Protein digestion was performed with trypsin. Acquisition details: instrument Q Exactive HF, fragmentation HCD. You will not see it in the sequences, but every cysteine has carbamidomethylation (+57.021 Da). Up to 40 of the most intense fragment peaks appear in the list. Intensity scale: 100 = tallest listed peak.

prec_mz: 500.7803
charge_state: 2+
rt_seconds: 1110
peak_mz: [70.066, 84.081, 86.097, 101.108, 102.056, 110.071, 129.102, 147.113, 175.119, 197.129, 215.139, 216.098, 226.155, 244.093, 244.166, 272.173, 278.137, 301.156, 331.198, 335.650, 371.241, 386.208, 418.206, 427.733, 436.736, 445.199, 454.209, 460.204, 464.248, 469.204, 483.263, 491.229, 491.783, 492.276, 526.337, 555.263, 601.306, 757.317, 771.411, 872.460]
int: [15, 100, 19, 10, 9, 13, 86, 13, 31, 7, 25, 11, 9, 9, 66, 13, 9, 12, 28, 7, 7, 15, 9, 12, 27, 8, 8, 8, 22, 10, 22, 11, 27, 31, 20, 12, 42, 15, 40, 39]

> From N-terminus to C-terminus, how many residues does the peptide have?
9 residues in total.

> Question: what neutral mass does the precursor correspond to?
It is 999.546 Da, since (m/z − 1.00728) × 2 gives that value.

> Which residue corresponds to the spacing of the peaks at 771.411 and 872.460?
The match is threonine (T): gap 101.049, residue mass 101.048.

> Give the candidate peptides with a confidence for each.
1) KTGIHTSTR (99%)

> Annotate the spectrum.
y1: 175.119
y4: 464.248
y5: 601.306
y5++: 301.156
y7: 771.411
y7++: 386.208
y8: 872.460
y8++: 436.736
y8-H2O++: 427.733
a1: 101.108
imm. K-NH3: 84.081
imm. L/I: 86.097
imm. H: 110.071